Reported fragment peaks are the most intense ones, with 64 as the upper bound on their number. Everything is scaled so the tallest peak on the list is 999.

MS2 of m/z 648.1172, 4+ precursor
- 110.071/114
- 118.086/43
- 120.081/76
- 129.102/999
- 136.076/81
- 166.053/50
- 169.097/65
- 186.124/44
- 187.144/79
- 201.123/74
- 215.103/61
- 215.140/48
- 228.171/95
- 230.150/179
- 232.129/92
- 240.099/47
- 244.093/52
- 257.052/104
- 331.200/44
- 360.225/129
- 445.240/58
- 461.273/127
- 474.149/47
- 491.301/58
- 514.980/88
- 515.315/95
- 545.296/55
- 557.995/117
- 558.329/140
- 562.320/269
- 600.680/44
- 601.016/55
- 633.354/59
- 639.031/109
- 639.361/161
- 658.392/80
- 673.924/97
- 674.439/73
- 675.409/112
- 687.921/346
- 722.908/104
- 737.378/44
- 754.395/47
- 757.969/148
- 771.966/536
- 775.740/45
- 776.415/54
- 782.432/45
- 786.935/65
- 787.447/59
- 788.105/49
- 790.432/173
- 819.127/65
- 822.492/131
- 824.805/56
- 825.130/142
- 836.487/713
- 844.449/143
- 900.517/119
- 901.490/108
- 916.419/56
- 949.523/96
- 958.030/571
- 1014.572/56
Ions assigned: y(1) +V = 118.086, y(2) +N = 232.129, y(3) +K = 360.225, y(4) +T = 461.273, y(5) +T = 562.320, y(6) +L = 675.409, y(7) +D = 790.432, y(21)+++ = 788.105, b(2) +VK = 228.171, b(12)++ = 687.921, b(13)+++ +P = 491.301, b(14)++ +A = 771.966, b(14)+++ = 514.980, b(15)++ +E = 836.487, b(15)+++ = 557.995, b(16)++ +Q = 900.517, b(16)+++ = 600.680, b(17)++ +D = 958.030, b(18)++ +L = 1014.572, y(2)-NH3 = 215.103, y(5)-NH3 = 545.296, b(17)-NH3++ = 949.523, int PA = 169.097, int TL-CO = 187.144, int TL = 215.140, int TK = 230.150, int QD = 244.093, int TTK = 331.200, int TTKN = 445.240, imm(H) = 110.071, b(14)+++ 13C = 515.315, b(15)+++ 13C = 558.329, b(16)+++ 13C = 601.016
Top candidate: VKHGLRALRETLPAEQDLTTKNV
ID confidence: near certain, 98%
Mass error: -0.1 ppm
Bonds covered: 12 of 22
From protein: Proteasome subunit alpha type-1 (PSMA1, P25786)
Residues: 188-210
Protein's organism: Homo sapiens
Stretches of unproven order: V1-K2, H3-L12

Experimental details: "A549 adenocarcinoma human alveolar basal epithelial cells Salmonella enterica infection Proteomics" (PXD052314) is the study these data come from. The study covers Escherichia coli and Homo sapiens. Sample conditions: strain: A549; material: cells. Protease treatment was omitted before the peptides were measured. Acquired on Orbitrap Exploris 480 with HCD.